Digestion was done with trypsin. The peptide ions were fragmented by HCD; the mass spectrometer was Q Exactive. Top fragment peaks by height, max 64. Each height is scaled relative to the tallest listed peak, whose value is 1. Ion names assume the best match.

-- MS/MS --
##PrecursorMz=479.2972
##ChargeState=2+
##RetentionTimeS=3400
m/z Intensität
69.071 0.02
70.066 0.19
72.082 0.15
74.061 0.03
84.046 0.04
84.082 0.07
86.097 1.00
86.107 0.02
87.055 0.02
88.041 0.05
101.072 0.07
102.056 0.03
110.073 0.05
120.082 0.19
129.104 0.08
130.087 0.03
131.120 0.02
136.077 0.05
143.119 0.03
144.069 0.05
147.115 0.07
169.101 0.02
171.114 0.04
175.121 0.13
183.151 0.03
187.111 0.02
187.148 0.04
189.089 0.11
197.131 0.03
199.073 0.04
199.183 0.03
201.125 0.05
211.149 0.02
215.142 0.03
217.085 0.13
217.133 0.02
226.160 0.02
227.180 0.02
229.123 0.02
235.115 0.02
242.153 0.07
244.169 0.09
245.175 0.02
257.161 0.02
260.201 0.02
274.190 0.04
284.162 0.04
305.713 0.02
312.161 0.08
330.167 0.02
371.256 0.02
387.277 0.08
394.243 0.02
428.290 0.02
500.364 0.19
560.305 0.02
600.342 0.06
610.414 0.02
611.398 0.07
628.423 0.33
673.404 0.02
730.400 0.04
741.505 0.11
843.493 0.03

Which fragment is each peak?
y1: 175.121
y2: 274.190
y3: 387.277
y4: 500.364
y5: 628.423
y6: 741.505
y6++: 371.256
b2: 217.085
b3: 330.167
y2-NH3: 257.161
y5-NH3: 611.398
b2-H2O: 199.073
b3-H2O: 312.161
a1: 88.041
a2: 189.089
int TI-CO: 187.148
int TI-H2O: 197.131
int LL-CO: 199.183
int TI: 215.142
int LL: 227.180
int IQ: 242.153
Imm-V: 72.082
Imm-T: 74.061
Imm-Q-NH3: 84.046
Imm-L/I: 86.097
Imm-Q: 101.072

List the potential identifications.
DTIQLLVR (prob. 99%)

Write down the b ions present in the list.
b2 and b3.

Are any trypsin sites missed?
No missed cleavages.